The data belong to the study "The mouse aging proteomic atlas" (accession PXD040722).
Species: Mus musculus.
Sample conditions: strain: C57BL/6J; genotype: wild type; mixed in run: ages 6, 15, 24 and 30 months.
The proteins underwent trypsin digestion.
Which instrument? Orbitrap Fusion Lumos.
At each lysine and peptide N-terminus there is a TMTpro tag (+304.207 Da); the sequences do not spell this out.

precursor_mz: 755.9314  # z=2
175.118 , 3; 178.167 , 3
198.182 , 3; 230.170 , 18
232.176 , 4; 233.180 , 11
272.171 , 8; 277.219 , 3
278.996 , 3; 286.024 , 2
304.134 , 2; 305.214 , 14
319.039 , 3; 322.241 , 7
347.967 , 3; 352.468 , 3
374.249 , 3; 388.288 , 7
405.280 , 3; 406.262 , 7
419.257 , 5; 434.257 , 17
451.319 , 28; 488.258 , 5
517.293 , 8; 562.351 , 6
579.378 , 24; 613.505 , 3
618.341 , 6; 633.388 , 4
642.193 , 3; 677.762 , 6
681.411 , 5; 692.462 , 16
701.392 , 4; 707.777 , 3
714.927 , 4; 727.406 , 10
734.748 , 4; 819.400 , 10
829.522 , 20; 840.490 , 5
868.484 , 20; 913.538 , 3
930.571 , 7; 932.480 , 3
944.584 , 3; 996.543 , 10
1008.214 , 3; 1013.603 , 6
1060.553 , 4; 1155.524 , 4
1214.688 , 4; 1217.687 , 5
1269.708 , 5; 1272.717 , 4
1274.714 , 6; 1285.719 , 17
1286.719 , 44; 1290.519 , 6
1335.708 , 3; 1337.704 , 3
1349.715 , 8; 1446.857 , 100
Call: EM[Oxidation]THLQK (very strong)
Modifications: oxidation on M2; Theoretical neutral mass: 1509.8470 Da; Precursor mass error: +0.8 ppm; Explained intensity: 36%; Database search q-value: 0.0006; From protein: Structural maintenance of chromosomes protein 1A (Smc1a, Q9CU62)
Matched peaks:
305.214	whole tag
406.262	a1
434.257	b1
451.319	y1
517.293	b2-CH4SO
562.351	y2-NH3
579.378	y2
618.341	b3-CH4SO
692.462	y3
819.400	b4
829.522	y4
868.484	b5-CH4SO
913.538	y5-NH3
930.571	y5
932.480	b5
996.543	b6-CH4SO
1013.603	y6-CH4SO